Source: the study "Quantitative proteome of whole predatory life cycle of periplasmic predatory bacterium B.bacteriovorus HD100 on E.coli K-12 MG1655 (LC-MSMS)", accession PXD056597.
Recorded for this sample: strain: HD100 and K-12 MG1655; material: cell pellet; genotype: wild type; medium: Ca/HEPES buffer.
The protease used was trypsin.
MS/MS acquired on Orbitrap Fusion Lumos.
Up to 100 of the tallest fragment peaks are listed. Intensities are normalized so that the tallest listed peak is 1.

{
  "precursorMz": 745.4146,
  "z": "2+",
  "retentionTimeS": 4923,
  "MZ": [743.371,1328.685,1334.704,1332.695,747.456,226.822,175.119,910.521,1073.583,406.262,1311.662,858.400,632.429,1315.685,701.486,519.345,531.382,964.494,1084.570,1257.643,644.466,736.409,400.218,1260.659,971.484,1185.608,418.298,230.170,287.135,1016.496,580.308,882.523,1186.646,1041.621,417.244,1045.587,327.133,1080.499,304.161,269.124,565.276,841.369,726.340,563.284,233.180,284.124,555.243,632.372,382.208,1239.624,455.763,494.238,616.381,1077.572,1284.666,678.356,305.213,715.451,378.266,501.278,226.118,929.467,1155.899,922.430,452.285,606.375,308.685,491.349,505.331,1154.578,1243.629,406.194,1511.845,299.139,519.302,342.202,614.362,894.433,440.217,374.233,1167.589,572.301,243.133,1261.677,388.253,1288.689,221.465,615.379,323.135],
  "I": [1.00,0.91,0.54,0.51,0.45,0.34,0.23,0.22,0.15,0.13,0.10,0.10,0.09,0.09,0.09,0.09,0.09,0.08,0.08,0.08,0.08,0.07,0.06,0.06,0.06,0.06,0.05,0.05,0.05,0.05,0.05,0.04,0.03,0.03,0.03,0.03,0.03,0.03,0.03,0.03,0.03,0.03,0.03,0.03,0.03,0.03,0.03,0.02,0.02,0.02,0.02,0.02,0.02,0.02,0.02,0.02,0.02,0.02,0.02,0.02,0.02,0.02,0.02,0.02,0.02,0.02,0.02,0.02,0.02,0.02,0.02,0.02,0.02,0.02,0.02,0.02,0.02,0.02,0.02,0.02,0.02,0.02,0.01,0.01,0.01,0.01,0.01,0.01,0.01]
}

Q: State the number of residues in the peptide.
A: Length: 9 residues.

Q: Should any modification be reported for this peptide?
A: Yes (a TMTpro tag on the N-terminus).

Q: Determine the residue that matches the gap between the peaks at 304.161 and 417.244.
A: Subtraction gives 113.083, which matches the residue mass of leucine or isoleucine (L/I) (113.084).

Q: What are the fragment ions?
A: 175.119 = y1 +R | 304.161 = y2 +E | 417.244 = y3 +L | 580.308 = y4 +Y | 743.371 = y5 +Y | 858.400 = y6 +D | 971.484 = y7 +I | 1084.570 = y8 +L | 406.262 = b1 +[TMTpro]-T | 519.345 = b2 +L | 632.429 = b3 +I | 747.456 = b4 +D | 910.521 = b5 +Y | 1073.583 = b6 +Y | 287.135 = y2-NH3 | 400.218 = y3-NH3 | 563.284 = y4-NH3 | 726.340 = y5-NH3 | 841.369 = y6-NH3 | 378.266 = a1 | 491.349 = a2 | 882.523 = a5 | 1045.587 = a6 | 736.409 = parent-H2O^2 | 243.133 = int(LE) | 299.139 = int(YY-CO) | 327.133 = int(YY) | 342.202 = int(LID) | 406.194 = int(YLE) | 440.217 = int(YYL) | 555.243 = int(IDYY) | 305.213 = intact tag

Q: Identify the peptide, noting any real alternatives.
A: [TMTpro]-TLIDYYLER
Chance of being right: 0.99
Other contenders: none found
Probable second peptide in the scan: [TMTpro]-LLIGPEGGLSADEIAM[Oxidation]TAR/3 at m/z 745.41, with 494.238 = y4 | 531.382 = b2 | 565.276 = y5 | 644.466 = b3 | 678.356 = y6 | 701.486 = b4 | 922.430 = y8 | 1041.621 = b8 | 1080.499 = y10